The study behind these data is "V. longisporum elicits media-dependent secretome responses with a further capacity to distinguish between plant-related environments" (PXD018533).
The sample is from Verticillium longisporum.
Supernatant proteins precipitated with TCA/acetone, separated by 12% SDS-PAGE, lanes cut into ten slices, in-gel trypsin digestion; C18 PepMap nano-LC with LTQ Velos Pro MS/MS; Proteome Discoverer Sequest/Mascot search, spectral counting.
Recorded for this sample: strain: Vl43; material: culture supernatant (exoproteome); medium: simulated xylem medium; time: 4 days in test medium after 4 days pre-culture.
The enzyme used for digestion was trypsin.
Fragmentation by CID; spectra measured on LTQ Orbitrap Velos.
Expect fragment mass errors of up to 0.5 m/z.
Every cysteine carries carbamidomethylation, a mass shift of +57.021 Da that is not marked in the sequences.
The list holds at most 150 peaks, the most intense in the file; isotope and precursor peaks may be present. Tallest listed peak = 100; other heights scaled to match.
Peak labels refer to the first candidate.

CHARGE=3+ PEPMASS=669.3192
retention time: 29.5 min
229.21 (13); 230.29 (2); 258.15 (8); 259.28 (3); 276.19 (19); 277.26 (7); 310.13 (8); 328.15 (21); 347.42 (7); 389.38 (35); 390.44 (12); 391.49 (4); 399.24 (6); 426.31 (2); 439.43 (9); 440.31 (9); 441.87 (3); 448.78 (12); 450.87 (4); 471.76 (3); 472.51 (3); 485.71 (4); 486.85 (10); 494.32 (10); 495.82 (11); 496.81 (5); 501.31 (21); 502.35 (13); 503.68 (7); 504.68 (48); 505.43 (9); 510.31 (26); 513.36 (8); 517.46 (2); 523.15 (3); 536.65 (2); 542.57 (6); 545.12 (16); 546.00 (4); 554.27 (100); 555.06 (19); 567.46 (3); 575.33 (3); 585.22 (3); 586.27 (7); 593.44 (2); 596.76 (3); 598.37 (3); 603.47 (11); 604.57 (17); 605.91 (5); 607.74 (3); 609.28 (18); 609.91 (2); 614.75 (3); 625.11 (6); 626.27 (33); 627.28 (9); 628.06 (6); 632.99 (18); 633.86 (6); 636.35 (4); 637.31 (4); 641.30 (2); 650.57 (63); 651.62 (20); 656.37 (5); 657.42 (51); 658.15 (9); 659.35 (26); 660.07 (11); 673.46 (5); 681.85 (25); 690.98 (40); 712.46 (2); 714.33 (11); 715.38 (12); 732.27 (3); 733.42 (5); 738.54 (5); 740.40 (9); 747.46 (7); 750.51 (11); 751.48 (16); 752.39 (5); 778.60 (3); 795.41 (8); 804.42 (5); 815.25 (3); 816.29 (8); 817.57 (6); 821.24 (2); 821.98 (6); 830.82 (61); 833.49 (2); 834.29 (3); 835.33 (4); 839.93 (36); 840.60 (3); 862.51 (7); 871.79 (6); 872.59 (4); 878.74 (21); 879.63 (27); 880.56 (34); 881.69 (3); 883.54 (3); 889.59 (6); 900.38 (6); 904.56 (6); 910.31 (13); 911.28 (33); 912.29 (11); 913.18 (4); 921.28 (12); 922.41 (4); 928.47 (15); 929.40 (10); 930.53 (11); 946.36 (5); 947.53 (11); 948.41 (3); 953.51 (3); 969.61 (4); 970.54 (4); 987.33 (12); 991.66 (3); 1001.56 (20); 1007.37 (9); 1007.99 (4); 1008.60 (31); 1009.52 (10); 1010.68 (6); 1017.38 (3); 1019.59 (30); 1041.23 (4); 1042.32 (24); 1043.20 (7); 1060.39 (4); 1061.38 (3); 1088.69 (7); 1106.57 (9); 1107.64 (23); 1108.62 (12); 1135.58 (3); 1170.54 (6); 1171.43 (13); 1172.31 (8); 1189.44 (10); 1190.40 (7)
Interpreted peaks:
517.46 y5
835.33 y8 +GTC
1019.59 y10 +PS
510.31 y10^2
1106.57 y11 +S
554.27 y11^2
690.98 y13^2 +NC
839.93 y16^2 +ANI
328.15 b3 +NNV
399.24 b4 +A
513.36 b5 +N
626.27 b6 +I
740.40 b7 +N
900.38 b8 +C
987.33 b9 +S
494.32 b9^2
1171.43 b11 +PS
830.82 b16^2
930.53 b18^2 +TV
659.35 y6-H2O
310.13 b3-H2O
609.28 b6-NH3
229.21 b2 or y2-NH3
880.56 y17-H2O^2 or b17^2
627.28 b6 iso1
1172.31 b11 iso1
Likeliest peptide: NNVANINCSPSGTCGITVK
Confidence: 0.99
Close rivals: none close
Modifications: only the fixed ones
Formula: C80H136N26O30S2
Precursor mass error: +0.0 ppm
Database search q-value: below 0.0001